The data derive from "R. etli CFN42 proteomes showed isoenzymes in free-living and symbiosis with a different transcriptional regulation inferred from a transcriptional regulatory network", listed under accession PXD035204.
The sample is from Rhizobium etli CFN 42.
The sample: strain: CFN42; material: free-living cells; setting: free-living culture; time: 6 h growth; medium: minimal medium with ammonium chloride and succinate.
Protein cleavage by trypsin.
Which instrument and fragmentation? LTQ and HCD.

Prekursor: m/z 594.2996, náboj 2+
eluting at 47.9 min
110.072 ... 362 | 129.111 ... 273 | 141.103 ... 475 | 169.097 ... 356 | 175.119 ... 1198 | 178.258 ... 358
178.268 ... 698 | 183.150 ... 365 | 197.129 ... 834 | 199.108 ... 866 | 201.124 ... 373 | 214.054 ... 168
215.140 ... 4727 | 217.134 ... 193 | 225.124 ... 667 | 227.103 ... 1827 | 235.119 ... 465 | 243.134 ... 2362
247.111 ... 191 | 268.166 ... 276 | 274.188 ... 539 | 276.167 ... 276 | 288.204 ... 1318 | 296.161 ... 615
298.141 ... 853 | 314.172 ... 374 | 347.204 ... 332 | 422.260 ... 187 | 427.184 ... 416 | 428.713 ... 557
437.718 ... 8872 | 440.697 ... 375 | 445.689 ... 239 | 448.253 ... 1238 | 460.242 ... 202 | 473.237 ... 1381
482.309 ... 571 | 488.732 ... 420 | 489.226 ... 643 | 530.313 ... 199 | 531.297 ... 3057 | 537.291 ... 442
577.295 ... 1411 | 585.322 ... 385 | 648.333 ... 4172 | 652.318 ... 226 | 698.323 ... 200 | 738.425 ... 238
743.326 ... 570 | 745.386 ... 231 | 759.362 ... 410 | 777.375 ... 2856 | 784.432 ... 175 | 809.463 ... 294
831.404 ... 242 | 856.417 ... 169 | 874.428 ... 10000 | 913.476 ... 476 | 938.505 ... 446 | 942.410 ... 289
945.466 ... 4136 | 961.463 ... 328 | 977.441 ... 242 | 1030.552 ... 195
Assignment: EIAPEAETATR
Confidence in the match: secure, 99%
Close rivals: none
PTMs: none; Precursor mass error: +1.4 ppm; Bond coverage: 9 of 10; Observed mass: 1186.585 Da
Ions assigned: 141.103 -> AP-CO internal; 169.097 -> AP internal; 175.119 -> y(1)+; 199.108 -> PE-CO internal; 215.140 -> a(2)+; 225.124 -> b(2)-H2O+; 227.103 -> PE internal; 243.134 -> b(2)+; 276.167 -> y(2)+; 296.161 -> b(3)-H2O+; 298.141 -> APE internal; 314.172 -> b(3)+; 347.204 -> y(3)+; 427.184 -> PEAE internal; 428.713 -> y(8)-H2O++; 437.718 -> y(8)++; 448.253 -> y(4)+; 473.237 -> y(9)++; 577.295 -> y(5)+; 648.333 -> y(6)+; 759.362 -> y(7)-H2O+; 777.375 -> y(7)+; 856.417 -> y(8)-H2O+; 874.428 -> y(8)+; 945.466 -> y(9)+